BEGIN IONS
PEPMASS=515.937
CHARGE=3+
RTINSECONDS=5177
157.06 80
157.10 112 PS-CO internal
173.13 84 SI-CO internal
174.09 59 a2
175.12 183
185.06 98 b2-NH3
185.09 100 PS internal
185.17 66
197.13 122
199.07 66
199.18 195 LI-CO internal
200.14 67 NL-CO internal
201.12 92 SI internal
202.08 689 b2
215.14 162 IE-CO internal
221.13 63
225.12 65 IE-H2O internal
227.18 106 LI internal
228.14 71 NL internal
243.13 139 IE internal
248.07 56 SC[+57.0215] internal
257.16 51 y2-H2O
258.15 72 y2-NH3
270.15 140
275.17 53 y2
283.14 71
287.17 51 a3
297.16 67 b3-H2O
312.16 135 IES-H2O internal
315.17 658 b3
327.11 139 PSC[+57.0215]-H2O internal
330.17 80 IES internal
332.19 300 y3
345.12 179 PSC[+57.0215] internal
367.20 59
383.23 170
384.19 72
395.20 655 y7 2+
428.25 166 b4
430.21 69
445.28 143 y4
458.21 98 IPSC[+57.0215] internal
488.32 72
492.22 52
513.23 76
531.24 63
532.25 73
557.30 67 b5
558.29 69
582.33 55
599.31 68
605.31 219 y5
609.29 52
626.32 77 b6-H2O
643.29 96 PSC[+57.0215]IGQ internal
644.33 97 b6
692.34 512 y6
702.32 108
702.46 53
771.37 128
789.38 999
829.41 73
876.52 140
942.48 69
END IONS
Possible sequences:
- SNLIESIPSC[+57.0215]IGQK: almost certain
Elemental formula: C65H112N18O23S
Calculated monoisotopic mass: 1544.7868 Da
Explained intensity: 64%
Bonds covered: 11 of 13
Order taken from the database: S1-N2, Q13-K14

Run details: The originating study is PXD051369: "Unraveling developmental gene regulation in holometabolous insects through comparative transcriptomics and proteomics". Sample organism: Bombyx mori. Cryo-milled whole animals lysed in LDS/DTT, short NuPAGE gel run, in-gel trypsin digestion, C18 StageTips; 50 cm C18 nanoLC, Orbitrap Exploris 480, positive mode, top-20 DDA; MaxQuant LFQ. The digestion used trypsin. Mass spectrometer Orbitrap Exploris 480, fragmentation HCD.